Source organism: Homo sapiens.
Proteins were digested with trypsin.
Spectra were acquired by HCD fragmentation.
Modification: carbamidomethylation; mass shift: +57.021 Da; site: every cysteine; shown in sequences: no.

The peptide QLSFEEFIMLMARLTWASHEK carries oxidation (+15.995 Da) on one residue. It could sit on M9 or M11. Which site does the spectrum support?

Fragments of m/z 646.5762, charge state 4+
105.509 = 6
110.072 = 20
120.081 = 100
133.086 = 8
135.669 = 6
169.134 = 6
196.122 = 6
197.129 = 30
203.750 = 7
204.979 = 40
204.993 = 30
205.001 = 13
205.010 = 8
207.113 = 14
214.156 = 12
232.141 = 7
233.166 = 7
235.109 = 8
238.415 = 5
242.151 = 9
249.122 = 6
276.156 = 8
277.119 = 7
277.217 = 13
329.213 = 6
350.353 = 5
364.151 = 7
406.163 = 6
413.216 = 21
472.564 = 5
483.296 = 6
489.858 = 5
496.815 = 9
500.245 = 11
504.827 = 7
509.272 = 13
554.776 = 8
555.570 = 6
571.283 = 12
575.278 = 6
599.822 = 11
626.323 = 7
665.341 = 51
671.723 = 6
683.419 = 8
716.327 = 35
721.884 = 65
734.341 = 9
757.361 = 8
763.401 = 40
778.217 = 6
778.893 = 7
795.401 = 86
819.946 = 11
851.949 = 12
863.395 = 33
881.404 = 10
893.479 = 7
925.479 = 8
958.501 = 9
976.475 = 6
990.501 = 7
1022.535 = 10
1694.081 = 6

Ion evidence (y11++ at 665.341 and y12++ at 721.884) fits M9, not M11. The answer is M9, corresponding to QLSFEEFIM(+15.99)LMARLTWASHEK.

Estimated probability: 99%
Assigned peaks: y2 = 276.156 | y3 = 413.216 | y3++ = 207.113 | y4 = 500.245 | y5 = 571.283 | y6 = 757.361 | y10++ = 599.822 | y11++ = 665.341 | y12++ = 721.884 | y13++ = 795.401 | y14++ = 851.949 | y15++ = 925.479 | b2 = 242.151 | b6 = 734.341 | b7 = 881.404 | y13-CH4SO++ = 763.401 | y14-CH4SO++ = 819.946 | y15-CH4SO++ = 893.479 | b6-H2O = 716.327 | b7-H2O = 863.395 | b8-H2O = 976.475 | a2 = 214.156 | internal SF = 235.109 | internal FE-CO = 249.122 | internal FE = 277.119 | internal SFE = 364.151 | internal FEE = 406.163 | imm H = 110.072 | imm F = 120.081